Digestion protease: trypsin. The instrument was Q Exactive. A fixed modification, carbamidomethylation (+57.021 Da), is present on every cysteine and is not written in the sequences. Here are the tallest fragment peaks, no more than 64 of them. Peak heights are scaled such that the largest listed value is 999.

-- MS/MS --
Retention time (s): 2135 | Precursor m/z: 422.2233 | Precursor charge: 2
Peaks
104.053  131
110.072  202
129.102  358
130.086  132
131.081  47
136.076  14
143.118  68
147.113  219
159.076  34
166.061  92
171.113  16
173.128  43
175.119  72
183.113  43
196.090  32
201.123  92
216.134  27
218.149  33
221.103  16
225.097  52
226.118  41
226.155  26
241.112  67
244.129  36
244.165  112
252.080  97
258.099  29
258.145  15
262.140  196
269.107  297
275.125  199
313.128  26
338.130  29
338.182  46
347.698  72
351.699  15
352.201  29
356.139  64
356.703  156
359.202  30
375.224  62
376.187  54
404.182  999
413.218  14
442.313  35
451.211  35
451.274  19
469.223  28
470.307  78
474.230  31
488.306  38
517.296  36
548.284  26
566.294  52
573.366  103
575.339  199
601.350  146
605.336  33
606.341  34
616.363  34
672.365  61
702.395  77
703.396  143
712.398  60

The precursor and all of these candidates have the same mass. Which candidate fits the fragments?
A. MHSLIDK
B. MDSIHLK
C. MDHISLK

Choose A, MHSLIDK.

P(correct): 99%
What each peak is:
104.053: immonium M
110.072: immonium H
129.102: y1-H2O
130.086: y1-NH3
147.113: y1
241.112: a2
244.129: y2-H2O
262.140: y2
269.107: b2
338.130: b3-H2O
338.182: int HSL
347.698: y6-H2O++
356.139: b3
356.703: y6++
375.224: y3
413.218: prec-H2O++
451.211: b4-H2O
469.223: b4
488.306: y4
575.339: y5
712.398: y6